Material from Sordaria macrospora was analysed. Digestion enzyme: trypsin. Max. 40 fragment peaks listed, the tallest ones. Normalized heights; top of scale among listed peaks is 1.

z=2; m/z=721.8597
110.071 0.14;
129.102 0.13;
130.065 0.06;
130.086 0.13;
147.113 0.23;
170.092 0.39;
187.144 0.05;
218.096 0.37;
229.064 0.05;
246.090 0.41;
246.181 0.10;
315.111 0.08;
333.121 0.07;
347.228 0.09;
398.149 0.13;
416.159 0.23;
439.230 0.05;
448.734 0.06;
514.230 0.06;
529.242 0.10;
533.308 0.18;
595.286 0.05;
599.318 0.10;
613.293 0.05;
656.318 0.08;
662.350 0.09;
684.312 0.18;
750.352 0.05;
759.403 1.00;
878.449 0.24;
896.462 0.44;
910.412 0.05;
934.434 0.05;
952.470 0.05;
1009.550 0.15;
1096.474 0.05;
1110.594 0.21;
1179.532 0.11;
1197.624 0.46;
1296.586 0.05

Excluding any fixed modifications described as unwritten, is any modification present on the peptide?
No modification to report.

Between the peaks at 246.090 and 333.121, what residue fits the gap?
The residue mass of serine (S) is 87.032, which matches the gap of 87.031.

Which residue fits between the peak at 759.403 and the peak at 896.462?
The gap comes to 137.059. The residue that fits is histidine (H), residue mass 137.059.

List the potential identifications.
NMSTIHPEWTVK [almost certain]

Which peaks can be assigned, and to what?
y(1) (147.113), y(2) (246.181), y(3) (347.228), y(4) (533.308), y(5) (662.350), y(6) (759.403), y(7) (896.462), y(7)++ (448.734), y(8) (1009.550), y(9) (1110.594), y(10) (1197.624), y(10)++ (599.318), b(2) (246.090), b(3) (333.121), b(6) (684.312), b(8) (910.412), y(1)-H2O (129.102), y(1)-NH3 (130.086), y(7)-H2O (878.449), y(11)-NH3++ (656.318), b(2)-NH3 (229.064), b(3)-H2O (315.111), b(4)-H2O (416.159), b(5)-H2O (529.242), b(10)-H2O (1179.532), a(2) (218.096), internal STIH (439.230), internal PEWT (514.230), internal PEWTV (613.293), immonium H (110.071)

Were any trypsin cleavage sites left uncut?
No, none.

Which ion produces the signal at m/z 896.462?
The ion y(7) accounts for m/z 896.462: the last 7 residues (HPEWTVK), charge 1+.

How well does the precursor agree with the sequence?
Compared with the calculated m/z (721.8585), the error amounts to +1.7 ppm.

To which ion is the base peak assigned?
m/z 759.403 is assigned as y(6), that is, the last 6 residues (PEWTVK), charge 1+.